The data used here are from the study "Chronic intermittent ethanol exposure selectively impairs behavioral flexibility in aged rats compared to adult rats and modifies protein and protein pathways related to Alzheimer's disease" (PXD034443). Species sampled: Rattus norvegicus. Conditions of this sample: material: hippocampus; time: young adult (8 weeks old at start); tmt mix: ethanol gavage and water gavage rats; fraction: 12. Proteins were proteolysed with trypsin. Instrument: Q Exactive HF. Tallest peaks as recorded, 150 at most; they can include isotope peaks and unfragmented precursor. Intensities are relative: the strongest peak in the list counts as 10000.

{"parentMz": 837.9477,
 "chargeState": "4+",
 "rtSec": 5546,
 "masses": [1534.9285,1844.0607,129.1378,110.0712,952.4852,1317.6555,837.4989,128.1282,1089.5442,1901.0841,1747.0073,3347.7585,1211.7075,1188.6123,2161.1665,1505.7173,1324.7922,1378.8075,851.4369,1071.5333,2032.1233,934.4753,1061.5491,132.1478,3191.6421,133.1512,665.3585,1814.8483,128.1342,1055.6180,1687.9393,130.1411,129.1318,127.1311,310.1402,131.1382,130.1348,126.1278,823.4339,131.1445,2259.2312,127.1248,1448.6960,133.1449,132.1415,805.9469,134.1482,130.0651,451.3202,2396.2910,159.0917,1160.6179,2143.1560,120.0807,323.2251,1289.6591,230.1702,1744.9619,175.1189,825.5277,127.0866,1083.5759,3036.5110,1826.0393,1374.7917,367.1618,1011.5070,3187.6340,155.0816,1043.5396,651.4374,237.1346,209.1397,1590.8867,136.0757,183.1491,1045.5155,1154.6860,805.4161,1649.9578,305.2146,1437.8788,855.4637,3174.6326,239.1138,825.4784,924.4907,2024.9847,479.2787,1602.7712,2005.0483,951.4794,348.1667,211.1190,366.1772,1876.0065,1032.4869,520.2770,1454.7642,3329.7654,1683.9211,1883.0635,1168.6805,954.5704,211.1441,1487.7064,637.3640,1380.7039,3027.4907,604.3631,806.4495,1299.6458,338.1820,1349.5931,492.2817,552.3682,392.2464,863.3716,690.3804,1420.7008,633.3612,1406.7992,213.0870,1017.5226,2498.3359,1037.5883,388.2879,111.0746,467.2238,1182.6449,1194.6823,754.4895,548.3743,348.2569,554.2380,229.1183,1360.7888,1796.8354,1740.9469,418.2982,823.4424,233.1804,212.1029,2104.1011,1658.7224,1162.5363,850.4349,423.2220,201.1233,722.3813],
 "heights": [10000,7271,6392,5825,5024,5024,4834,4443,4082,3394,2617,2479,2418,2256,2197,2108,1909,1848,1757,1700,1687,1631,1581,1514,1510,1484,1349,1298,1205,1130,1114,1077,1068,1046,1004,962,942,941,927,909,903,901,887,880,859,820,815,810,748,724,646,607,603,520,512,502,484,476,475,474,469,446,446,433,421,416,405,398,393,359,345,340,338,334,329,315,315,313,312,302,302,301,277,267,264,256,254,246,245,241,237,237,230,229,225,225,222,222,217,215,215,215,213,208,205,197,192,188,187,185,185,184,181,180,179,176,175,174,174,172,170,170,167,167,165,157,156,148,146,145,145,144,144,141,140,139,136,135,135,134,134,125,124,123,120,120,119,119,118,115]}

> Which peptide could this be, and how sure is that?
[TMTpro]-SSWWTHVEMGPPDPILGVTEAFK[TMTpro]R
Estimated probability: 99%

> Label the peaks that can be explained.
- 1534.9285: y11
- 1844.0607: y14
- 129.1378: tag reporter
- 110.0712: immonium H
- 952.4852: b5
- 1317.6555: b8
- 128.1282: tag reporter
- 1089.5442: b6
- 1901.0841: y15
- 1747.0073: y13
- 1211.7075: y8
- 1188.6123: b7
- 2161.1665: y17
- 1505.7173: b10
- 1324.7922: y9
- 851.4369: b4
- 1071.5333: b6-H2O
- 2032.1233: y16
- 934.4753: b5-H2O
- 1061.5491: a6
- 132.1478: tag reporter
- 133.1512: tag reporter
- 665.3585: b3
- 1814.8483: b13
- 128.1342: tag reporter
- 1055.6180: y6
- 130.1411: tag reporter
- 129.1318: tag reporter
- 127.1311: tag reporter
- 310.1402: int(PPD)
- 131.1382: tag reporter
- 130.1348: tag reporter
- 126.1278: tag reporter
- 131.1445: tag reporter
- 127.1248: tag reporter
- 1448.6960: b9
- 133.1449: tag reporter
- 132.1415: tag reporter
- 134.1482: tag reporter
- 159.0917: immonium W
- 1160.6179: a7
- 2143.1560: y17-H2O
- 120.0807: immonium F
- 1289.6591: a8
- 175.1189: y1
- 825.5277: y4
- 127.0866: int(GP-CO)
- 1826.0393: y14-H2O
- 367.1618: int(GPPD)
- 155.0816: int(GP)
- 237.1346: int(HV)
- 209.1397: int(HV-CO)
- 183.1491: int(PI-CO)
- 1154.6860: y7
- 1649.9578: y12
- 305.2146: intact tag
- 1437.8788: y10
- 239.1138: int(TH)
- 825.4784: y12 2+
- 924.4907: a5
- 2024.9847: b15
- 479.2787: b2
- 1602.7712: b11
- 348.1667: int(HVE-H2O)
- 211.1190: int(TH-CO)
- 366.1772: int(HVE)
- 520.2770: int(PPDPI)
- 1883.0635: y15-H2O
- 954.5704: y5
- 211.1441: int(PI)
- 1487.7064: b10-H2O
- 637.3640: a3
- 1299.6458: b8-H2O
- 338.1820: int(THV)
- 392.2464: b1
- 1420.7008: a9
- 633.3612: int(PPDPIL)
- 213.0870: int(PD)
- 2498.3359: y20
- 111.0746: immonium H M+1
- 467.2238: int(THVE)
- 1194.6823: y8-NH3
- 754.4895: y3
- 229.1183: int(VE)
- 1796.8354: b13-H2O
- 823.4424: a4
- 423.2220: int(PDPI)
- 201.1233: int(VT)

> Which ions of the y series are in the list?
y1, y3, y4, y5, y6, y7, y8, y9, y10, y11, y12, y13, y14, y15, y16, y17 and y20.